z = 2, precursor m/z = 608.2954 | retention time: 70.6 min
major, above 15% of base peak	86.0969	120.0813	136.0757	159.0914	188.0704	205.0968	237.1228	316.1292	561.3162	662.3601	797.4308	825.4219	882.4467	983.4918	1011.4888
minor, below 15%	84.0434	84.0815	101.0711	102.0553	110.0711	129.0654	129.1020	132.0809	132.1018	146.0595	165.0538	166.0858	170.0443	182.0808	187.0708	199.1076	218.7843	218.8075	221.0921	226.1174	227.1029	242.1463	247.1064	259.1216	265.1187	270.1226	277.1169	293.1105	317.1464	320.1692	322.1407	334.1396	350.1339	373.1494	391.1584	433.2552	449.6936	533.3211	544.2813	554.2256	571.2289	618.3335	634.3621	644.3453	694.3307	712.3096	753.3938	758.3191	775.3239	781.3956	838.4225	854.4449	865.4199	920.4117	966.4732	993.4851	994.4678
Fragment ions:
m/z 84.0434: imm(E-H2O)
m/z 86.0969: imm(L/I)
m/z 101.0711: imm(Q)
m/z 102.0553: imm(E)
m/z 136.0757: imm(Y)
m/z 159.0914: imm(W)
m/z 187.0708: int GE
m/z 205.0968: y1
m/z 221.0921: int YG
m/z 237.1228: int TY-CO
m/z 247.1064: int TY-H2O
m/z 265.1187: int TY
m/z 316.1292: y2-H2O
m/z 320.1692: b2
m/z 322.1407: int TYG
m/z 334.1396: y2
m/z 350.1339: int YGE
m/z 373.1494: y3-H2O
m/z 391.1584: y3
m/z 433.2552: b3
m/z 533.3211: a4
m/z 544.2813: b4-NH3
m/z 554.2256: y4
m/z 561.3162: b4
m/z 634.3621: a5
m/z 644.3453: b5-H2O
m/z 662.3601: b5
m/z 797.4308: a6
m/z 825.4219: b6
m/z 854.4449: a7
m/z 865.4199: b7-NH3
m/z 882.4467: b7
m/z 983.4918: a8
m/z 993.4851: b8-H2O
m/z 994.4678: b8-NH3
m/z 1011.4888: b8
Candidate peptides:
1. RYLQTYGEW [0.99]
Theoretical neutral mass: 1214.5720 Da
Mass error: +3.5 ppm
Share of listed intensity explained: 70%
Bonds covered: 7 of 8
Taxon: Homo sapiens
Residues whose order the peaks leave open: R1-Y2

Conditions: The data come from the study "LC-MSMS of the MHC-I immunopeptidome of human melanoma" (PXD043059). The sample was sourced from Homo sapiens. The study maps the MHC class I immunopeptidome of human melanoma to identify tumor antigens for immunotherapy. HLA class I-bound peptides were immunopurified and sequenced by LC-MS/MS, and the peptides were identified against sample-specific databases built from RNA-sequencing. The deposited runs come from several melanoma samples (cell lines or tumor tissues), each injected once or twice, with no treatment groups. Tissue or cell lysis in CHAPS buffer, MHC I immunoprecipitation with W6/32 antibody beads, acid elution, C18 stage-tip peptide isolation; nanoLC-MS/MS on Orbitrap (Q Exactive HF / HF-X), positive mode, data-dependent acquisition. Conditions of this sample: extract: MHC class I immunoprecipitated peptides. Keep in mind that nobody digested this sample with a protease before measuring it.